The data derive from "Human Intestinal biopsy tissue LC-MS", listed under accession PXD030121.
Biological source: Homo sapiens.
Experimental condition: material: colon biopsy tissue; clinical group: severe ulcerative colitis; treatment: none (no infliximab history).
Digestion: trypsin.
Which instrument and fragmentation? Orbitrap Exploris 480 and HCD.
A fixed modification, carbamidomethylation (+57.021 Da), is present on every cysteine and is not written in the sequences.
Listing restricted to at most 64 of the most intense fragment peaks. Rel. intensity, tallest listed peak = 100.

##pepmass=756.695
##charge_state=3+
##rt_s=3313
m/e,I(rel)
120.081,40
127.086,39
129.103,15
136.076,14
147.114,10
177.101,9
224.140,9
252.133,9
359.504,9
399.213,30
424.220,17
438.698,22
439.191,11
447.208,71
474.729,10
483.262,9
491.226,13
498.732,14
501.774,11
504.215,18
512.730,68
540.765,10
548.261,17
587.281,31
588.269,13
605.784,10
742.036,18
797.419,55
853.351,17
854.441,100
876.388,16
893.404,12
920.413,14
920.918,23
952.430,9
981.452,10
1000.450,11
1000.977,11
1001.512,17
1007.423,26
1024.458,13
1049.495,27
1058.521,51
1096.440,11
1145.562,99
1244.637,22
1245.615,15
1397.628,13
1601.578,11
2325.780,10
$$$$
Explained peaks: 120.081: imm(F); 129.103: y1-H2O; 136.076: imm(Y); 147.114: y1; 252.133: b2-NH3; 399.213: y6++; 424.220: y3; 438.698: b8-NH3++; 439.191: internal DVSH; 447.208: b8++; 483.262: b4; 504.215: b9-NH3++; 512.730: b9++; 587.281: y4; 605.784: b11++; 797.419: y6; 854.441: y7; 876.388: b8-NH3; 893.404: b8; 1000.450: y18++; 1001.512: y8; 1007.423: b9-NH3; 1024.458: b9; 1058.521: y9; 1145.562: y10; 1244.637: y11; 1397.628: b13-NH3
Possible identities:
1) K(+43.01)PDVSHGEMVSGFGPIYNYK, likely
2) (+43.01)-KPDVSHGEMVSGFGPIYNYK, unlikely
Too few site-determining ions to place the modification firmly.
Species: Homo sapiens